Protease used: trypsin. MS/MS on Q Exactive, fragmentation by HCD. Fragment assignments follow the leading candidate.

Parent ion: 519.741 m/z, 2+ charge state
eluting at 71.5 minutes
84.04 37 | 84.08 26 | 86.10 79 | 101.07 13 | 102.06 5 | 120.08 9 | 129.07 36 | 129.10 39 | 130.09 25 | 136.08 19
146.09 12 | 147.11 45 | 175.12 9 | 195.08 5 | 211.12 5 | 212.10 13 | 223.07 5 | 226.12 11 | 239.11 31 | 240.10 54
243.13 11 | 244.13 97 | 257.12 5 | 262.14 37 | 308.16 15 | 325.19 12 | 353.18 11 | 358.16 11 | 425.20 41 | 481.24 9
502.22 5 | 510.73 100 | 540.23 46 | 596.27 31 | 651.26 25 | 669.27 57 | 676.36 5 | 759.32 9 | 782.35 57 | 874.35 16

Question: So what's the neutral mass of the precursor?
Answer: 1037.467 Da, the result of (m/z minus 1.00728) times 2.

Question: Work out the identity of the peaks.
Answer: 147.11 y1, 262.14 y2, 425.20 y3, 540.23 y4, 669.27 y5, 782.35 y6, 257.12 b2, 129.10 y1-H2O, 130.09 y1-NH3, 244.13 y2-H2O, 651.26 y5-H2O, 239.11 b2-H2O, 240.10 b2-NH3, 353.18 b3-NH3, 481.24 b4-H2O, 596.27 b5-H2O, 759.32 b6-H2O, 874.35 b7-H2O, 101.07 a1, 510.73 prec-H2O++, 243.13 IE internal, 358.16 IED internal, 84.04 immonium E-H2O, 84.08 immonium K-NH3, 86.10 immonium L/I, 102.06 immonium E, 136.08 immonium Y

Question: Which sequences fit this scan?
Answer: QQIEDYDK (secure)

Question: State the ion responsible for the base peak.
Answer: Assignment for m/z 510.73: prec-H2O++, i.e. the whole peptide after loss of water.

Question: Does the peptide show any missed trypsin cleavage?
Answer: None present.

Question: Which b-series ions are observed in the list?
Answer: b2.

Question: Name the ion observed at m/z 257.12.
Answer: The ion at m/z 257.12 is b2, corresponding to the first 2 residues (QQ), charge 1+.